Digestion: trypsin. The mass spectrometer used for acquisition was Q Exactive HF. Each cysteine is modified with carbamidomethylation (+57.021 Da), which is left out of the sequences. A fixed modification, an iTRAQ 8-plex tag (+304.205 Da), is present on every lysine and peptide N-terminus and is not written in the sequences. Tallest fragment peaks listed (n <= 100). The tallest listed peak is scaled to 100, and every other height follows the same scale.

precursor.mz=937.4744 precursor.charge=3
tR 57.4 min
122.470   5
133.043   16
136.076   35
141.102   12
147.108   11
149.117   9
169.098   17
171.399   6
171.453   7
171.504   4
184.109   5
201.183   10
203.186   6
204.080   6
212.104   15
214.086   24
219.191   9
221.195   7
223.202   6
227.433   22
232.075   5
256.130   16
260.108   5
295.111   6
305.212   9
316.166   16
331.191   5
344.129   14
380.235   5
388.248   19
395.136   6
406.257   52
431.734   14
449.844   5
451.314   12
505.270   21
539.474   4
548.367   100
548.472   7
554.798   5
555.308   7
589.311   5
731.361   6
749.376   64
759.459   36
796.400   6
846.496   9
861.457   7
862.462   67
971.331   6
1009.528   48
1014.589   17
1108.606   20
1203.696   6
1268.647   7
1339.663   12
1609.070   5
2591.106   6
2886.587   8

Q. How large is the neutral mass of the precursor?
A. Mass (neutral) 2809.401 Da, computed as (m/z − 1.00728) × 3.

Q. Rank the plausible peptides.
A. {"TPMDIFVCAYFM[+15.9949]PASPNPK": 0.99}

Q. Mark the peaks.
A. {"133.04": "C(cam) immonium", "136.08": "Y immonium", "141.10": "int PA-CO", "169.10": "int PA", "184.11": "int PN-CO", "204.08": "int CA-CO", "212.10": "int PN", "232.08": "int CA", "256.13": "int PAS", "295.11": "int FM[+15.9949]", "305.21": "tag ion", "344.13": "int PMD", "380.24": "y4 2+", "395.14": "int CAY", "406.26": "b1", "451.31": "y1", "548.37": "y2", "731.36": "b4-H2O", "749.38": "b4", "759.46": "y4", "846.50": "y5", "862.46": "b5", "1009.53": "b6", "1014.59": "y7", "1108.61": "b7", "1339.66": "b9"}

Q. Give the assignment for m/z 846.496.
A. At m/z 846.496: y5, corresponding to the last 5 residues (SPNPK), charge 1+.

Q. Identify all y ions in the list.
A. y1, y2, y4, y5 and y7.

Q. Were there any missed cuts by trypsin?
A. No missed sites.